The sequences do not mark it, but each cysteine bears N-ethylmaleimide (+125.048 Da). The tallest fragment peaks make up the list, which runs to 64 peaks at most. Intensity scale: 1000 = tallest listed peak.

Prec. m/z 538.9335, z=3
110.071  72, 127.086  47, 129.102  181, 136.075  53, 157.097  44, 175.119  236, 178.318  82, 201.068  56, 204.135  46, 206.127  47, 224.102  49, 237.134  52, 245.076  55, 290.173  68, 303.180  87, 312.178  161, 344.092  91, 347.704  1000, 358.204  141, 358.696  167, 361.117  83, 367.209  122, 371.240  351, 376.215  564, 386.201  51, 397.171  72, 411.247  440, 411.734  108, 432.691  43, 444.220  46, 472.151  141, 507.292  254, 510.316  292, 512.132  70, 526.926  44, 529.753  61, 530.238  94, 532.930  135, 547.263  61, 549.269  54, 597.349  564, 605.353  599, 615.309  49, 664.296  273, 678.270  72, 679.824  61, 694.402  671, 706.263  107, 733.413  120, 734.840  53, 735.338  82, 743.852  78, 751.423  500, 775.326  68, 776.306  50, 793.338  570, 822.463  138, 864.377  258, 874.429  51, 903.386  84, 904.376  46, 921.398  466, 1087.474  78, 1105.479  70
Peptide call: KQEYDEAGPSVVHR (confident)
Modified residues: none; Chemical formula: C69H107N21O24; Theoretical neutral mass: 1613.7798 Da; Matched intensity: 72%; Backbone bonds with an ion: 13 of 13; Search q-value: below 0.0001; Species: Rhodotorula toruloides
Annotation:
175.12  y_1
312.18  y_2
411.25  y_3
206.13  y_3++
510.32  y_4
597.35  y_5
694.40  y_6
347.70  y_6++
751.42  y_7
376.22  y_7++
822.46  y_8
411.73  y_8++
679.82  y_12++
743.85  y_13++
386.20  b_3
549.27  b_4
664.30  b_5
793.34  b_6
397.17  b_6++
864.38  b_7
432.69  b_7++
921.40  b_8
1105.48  b_10
290.17  y_5-H2O++
733.41  y_7-H2O
367.21  y_7-H2O++
734.84  y_13-H2O++
735.34  y_13-NH3++
775.33  b_6-H2O
776.31  b_6-NH3
903.39  b_8-H2O
904.38  b_8-NH3
1087.47  b_10-H2O
532.93  p-H2O+++
237.13  internal VH
245.08  internal DE
110.07  imm(H)
136.08  imm(Y)

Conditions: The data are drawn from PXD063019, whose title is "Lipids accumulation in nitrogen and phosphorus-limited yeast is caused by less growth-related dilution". The study's record names Yarrowia lipolytica and Rhodotorula toruloides. Experimental condition: strain: IFO0880; material: cells; method: label-free data-dependent acquisition, Orbitrap Fusion Lumos. Digestion was done with trypsin. Which fragmentation method? HCD.